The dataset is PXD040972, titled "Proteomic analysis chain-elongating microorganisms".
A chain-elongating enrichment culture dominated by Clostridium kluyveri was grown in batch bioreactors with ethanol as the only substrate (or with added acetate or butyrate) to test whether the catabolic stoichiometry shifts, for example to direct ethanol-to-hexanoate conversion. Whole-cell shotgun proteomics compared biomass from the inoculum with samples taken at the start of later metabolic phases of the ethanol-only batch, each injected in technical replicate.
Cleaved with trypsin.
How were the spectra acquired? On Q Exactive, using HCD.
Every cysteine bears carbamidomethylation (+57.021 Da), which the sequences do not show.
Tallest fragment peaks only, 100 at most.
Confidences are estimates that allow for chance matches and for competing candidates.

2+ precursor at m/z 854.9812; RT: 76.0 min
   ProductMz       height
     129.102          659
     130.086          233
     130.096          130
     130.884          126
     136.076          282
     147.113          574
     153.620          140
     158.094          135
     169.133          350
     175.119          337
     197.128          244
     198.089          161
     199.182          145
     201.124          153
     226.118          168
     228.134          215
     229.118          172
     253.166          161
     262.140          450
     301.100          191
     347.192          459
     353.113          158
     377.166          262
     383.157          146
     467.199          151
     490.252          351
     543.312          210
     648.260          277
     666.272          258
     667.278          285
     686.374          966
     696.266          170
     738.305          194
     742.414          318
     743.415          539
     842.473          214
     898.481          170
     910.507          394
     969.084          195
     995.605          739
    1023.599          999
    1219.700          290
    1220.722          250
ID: IRENNIVAIPVIDDK
Estimated probability: 90%
Formula: C75H129N21O24; Error: -2.4 ppm; Share of listed intensity explained: 47%; Bond coverage: 6 of 14; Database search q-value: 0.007; Measured neutral mass: 1707.948 Da; Residues whose order the peaks leave open: I1-A8, P10-V11
Peak annotations: 129.102 = y1-H2O, 130.086 = y1-NH3, 147.113 = y1, 253.166 = b2-NH3, 262.140 = y2, 377.166 = y3, 490.252 = y4, 686.374 = y6, 910.507 = b8, 995.605 = a9, 1023.599 = b9, 1219.700 = b11